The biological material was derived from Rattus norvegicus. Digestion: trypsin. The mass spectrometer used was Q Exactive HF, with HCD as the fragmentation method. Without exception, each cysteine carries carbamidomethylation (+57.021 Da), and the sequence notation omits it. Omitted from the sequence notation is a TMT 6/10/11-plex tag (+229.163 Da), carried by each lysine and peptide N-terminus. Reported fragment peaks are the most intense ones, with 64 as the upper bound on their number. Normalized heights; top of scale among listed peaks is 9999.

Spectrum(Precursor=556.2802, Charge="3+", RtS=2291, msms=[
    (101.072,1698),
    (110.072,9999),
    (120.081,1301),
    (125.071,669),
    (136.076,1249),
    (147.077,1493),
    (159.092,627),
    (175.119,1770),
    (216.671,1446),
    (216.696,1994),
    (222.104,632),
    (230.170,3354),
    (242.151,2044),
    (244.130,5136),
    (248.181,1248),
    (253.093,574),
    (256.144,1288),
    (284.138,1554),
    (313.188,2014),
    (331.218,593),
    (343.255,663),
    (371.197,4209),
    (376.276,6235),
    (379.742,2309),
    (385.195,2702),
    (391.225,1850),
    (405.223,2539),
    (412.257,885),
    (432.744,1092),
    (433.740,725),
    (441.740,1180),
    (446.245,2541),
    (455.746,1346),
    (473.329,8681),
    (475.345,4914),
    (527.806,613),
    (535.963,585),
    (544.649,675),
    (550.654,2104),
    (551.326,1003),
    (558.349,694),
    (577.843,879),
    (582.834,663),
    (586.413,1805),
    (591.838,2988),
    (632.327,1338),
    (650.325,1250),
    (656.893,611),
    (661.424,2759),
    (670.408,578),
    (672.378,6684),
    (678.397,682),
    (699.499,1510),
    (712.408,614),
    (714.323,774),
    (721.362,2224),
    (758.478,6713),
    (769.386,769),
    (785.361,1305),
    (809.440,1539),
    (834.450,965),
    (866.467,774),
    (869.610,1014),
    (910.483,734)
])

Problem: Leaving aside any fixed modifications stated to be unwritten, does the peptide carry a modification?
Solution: Yes, it is modified: oxidation on M10.

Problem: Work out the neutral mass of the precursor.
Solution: Subtract 1.00728 from the m/z and multiply the result by 3: 1665.819 Da.

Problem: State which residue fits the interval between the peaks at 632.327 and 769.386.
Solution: Taking the difference yields 137.059, in agreement with histidine (H), residue mass 137.059.

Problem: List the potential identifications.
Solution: TDWHLAFTGM[Oxidation]SR [high]

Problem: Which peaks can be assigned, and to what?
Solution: immonium H (110.072), whole tag (230.170), b4 2+ (385.195), b2 (446.245), y7-CH4SO (721.362), y1 (175.119), b3 (632.327), y7 (785.361), immonium F (120.081), y6-CH4SO (650.325), b5 2+ (441.740), y8-CH4SO (834.450), y6 (714.323), b4 (769.386), immonium W (159.092), b1 (331.218)

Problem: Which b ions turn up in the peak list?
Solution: b1, b2, b3, b4 and b5.

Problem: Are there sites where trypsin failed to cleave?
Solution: No missed sites.

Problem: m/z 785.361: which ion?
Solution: The annotation at m/z 785.361 is y7, which stands for the last 7 residues (AFTGMSR), charge 1+.